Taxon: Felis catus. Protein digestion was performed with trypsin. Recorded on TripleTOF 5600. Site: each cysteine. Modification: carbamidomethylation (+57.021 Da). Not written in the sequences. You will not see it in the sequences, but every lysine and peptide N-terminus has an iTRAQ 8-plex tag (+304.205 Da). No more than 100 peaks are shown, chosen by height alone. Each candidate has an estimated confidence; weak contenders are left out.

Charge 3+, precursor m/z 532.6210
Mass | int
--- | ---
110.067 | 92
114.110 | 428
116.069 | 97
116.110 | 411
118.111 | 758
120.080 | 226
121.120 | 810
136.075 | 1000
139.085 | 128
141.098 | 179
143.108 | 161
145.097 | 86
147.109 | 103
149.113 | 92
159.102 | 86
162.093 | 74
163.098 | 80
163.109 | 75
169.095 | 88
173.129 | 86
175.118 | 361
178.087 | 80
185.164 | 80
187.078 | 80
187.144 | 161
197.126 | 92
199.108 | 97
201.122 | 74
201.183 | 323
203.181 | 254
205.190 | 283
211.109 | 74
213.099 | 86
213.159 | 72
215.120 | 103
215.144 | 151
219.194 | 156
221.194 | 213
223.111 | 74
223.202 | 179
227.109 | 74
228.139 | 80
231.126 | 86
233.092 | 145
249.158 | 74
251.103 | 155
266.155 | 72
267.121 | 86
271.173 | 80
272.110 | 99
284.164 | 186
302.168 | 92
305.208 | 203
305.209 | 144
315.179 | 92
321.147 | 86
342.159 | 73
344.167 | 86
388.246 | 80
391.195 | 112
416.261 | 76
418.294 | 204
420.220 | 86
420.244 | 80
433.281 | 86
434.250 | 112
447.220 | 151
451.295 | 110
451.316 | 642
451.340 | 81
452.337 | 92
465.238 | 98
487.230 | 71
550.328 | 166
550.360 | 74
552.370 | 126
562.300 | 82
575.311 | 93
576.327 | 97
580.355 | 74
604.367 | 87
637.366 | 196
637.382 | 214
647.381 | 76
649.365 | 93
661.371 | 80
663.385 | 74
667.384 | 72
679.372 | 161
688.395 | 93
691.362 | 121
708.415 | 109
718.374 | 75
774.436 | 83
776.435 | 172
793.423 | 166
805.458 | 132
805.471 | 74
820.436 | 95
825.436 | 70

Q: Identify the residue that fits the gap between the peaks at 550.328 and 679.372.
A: gap=129.044; residue=glutamate (E); residue mass=129.043

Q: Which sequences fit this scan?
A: {"LEGTDPEVLYR": "98%"}

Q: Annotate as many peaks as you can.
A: 114.110: tag reporter; 116.110: tag reporter; 118.111: tag reporter; 121.120: tag reporter; 136.075: Imm-Y; 175.118: y1; 305.209: intact tag; 418.294: b1; 550.328: y4; 604.367: b3; 661.371: y5-H2O; 679.372: y5; 776.435: y6; 820.436: b5

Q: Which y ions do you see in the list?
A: y1, y4, y5 and y6.